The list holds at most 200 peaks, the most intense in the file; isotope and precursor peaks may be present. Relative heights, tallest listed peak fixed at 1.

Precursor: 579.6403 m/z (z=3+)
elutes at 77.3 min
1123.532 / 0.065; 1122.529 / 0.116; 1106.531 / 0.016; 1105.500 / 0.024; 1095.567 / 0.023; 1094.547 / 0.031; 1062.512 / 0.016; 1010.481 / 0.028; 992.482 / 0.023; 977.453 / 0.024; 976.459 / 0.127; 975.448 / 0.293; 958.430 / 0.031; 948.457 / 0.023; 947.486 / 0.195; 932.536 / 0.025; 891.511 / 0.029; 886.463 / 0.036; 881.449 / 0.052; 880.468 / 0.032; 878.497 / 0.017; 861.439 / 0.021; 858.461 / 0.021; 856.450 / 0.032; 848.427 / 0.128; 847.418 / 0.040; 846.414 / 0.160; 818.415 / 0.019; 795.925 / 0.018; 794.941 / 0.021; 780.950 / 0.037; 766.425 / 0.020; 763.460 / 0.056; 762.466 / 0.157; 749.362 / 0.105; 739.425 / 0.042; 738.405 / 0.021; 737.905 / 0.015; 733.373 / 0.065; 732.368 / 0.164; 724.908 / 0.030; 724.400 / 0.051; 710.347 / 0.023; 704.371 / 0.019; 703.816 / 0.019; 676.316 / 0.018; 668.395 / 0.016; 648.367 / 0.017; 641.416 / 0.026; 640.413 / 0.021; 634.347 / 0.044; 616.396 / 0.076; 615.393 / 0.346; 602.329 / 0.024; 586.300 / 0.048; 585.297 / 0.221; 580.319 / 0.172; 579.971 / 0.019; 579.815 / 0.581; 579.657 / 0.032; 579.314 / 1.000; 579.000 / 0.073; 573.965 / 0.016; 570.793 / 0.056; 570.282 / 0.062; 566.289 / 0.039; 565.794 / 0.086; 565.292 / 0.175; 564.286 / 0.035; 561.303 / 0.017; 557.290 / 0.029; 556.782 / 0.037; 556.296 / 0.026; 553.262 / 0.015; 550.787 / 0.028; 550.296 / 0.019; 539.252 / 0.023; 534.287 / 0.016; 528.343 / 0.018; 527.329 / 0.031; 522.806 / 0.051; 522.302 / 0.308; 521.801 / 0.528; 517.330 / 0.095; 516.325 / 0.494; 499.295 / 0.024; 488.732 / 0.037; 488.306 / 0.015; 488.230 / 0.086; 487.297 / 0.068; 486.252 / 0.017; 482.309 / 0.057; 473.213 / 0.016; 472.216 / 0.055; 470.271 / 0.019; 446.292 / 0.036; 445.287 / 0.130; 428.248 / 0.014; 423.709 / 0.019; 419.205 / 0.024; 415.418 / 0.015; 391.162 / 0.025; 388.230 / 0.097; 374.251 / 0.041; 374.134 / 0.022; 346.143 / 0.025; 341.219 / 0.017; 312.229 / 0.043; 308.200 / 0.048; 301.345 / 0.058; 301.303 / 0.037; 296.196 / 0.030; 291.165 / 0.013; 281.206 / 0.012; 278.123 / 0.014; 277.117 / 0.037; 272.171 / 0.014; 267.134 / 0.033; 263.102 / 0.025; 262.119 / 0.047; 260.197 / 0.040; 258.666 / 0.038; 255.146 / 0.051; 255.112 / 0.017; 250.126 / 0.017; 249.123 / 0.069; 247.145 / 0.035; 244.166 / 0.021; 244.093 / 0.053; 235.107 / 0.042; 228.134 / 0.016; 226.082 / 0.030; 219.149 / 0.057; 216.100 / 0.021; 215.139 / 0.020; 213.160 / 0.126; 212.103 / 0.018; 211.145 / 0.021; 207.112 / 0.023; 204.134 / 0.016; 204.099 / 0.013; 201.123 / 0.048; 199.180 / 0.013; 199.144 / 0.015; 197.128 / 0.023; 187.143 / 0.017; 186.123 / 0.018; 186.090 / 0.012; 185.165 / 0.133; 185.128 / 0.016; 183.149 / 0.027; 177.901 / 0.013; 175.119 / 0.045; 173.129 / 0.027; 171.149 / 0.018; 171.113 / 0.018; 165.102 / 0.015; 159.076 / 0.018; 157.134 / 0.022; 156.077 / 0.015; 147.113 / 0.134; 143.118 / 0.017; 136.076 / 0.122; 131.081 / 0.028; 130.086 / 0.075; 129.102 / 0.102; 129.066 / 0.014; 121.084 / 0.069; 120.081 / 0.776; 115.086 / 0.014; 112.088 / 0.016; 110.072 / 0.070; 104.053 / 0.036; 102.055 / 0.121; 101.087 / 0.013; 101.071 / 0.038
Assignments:
mz,ion
120.081,immonium F
516.325,y5+
615.393,y6+
975.448,b8+
585.297,b5+
732.368,b6+
846.414,b7+
762.466,y7+
147.113,y1+
445.287,y4+
976.459,b8+ isotope
102.055,immonium E
1122.529,b9+
129.102,y1-H2O+
517.330,y5+ isotope
488.230,b8++
616.396,y6+ isotope
130.086,y1-NH3+
121.084,immonium F isotope
249.123,internal EF-CO
733.373,b6+ isotope
1123.532,b9+ isotope
219.149,internal FV-CO
472.216,b4+
244.093,internal NE
308.200,y6++
586.300,b5+ isotope
262.119,internal FN
374.251,y3+
847.418,b7+ isotope
258.666,y5++
488.732,b8++ isotope
277.117,internal EF
446.292,y4+ isotope
247.145,internal FV
958.430,b8-NH3+
226.082,internal NE-H2O
891.511,y8+
391.162,internal FNE
499.295,y5-NH3+
1105.500,b9-NH3+
157.134,internal AL-CO
216.100,internal NE-CO
818.415,a7+
423.709,b7++
704.371,a6+
470.271,internal REAL
171.113,internal VA
250.126,internal EF-CO isotope
255.112,b2-NH3+
143.118,internal VA-CO
185.128,internal AL
112.088,immonium R-NH3
573.965,precursor-NH3+++
278.123,internal EF isotope
Peptide: DREALFNEFVAAARK, 99%
Modifications: none; Formula: C77H121N23O23; Precursor mass error: -0.9 ppm; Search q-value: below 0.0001; Source protein: Transcription elongation regulator 1 (Tcerg1, Q8CGF7); Residues: 770-784; Species: Mus musculus; Precursor neutral mass: 1735.899 Da
Probably mixed in: DFRAWPLPR [z=2] - y1+ 175.119, b2+ 263.102, y2+ 272.171, b3+ 419.205, y4+ 482.309, b5+ 676.316, y6+ 739.425, b7+ 886.463

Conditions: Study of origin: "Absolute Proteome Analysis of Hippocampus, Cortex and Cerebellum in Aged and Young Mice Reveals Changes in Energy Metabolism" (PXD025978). Species sampled: Mus musculus. Experimental condition: strain: C57BL/10J; extract: SDS lysate, MED FASP LysC and trypsin digest. The peptides result from digestion with trypsin. Instrument = Q Exactive HF; fragmentation = HCD.